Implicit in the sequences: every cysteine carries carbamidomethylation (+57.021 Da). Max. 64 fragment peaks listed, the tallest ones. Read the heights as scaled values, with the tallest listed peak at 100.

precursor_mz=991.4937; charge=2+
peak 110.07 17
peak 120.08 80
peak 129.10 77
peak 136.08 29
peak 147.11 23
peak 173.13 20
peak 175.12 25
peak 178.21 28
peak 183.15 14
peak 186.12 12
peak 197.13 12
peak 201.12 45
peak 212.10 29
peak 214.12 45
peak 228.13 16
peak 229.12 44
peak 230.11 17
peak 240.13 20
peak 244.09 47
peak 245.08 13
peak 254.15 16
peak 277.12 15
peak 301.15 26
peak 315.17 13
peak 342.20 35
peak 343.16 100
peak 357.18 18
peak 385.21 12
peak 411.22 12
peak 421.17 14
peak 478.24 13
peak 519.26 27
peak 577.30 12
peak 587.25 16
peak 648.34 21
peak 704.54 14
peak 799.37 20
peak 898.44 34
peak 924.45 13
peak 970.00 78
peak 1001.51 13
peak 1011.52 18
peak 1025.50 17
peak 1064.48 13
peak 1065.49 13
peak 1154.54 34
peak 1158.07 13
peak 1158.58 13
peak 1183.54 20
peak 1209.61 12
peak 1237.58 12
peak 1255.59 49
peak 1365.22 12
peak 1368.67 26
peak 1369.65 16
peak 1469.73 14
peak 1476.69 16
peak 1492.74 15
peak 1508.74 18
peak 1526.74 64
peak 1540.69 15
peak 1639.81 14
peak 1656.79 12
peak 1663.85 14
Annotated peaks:
y(1): 147.11
y(4): 478.24
y(5): 577.30
y(6): 648.34
y(8): 924.45
y(9): 1025.50
y(10): 1154.54
y(11): 1255.59
y(12): 1368.67
y(13): 1469.73
y(14): 1526.74
y(15): 1639.81
b(2): 214.12
b(3): 343.16
y(1)-H2O: 129.10
y(2)-NH3: 201.12
y(11)-H2O: 1237.58
y(14)-H2O: 1508.74
a(2): 186.12
a(3): 315.17
internal-NQ[Deamidated]I: 357.18
imm F: 120.08
Peptide call: VNQ[Deamidated]IGTLTETFEAVEMAK (confidence 65%) or VN[Deamidated]QIGTLTETFEAVEMAK (confidence 30%)
Observed mass: 1980.973 Da

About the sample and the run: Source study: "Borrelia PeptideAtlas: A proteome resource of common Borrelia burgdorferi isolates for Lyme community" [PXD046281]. The origin of the sample is Borreliella burgdorferi. Conditions of this sample: run type: fraction series; strain: B31-5A4; extract: total proteome, high pH reversed-phase fractionation; fraction: fraction 13.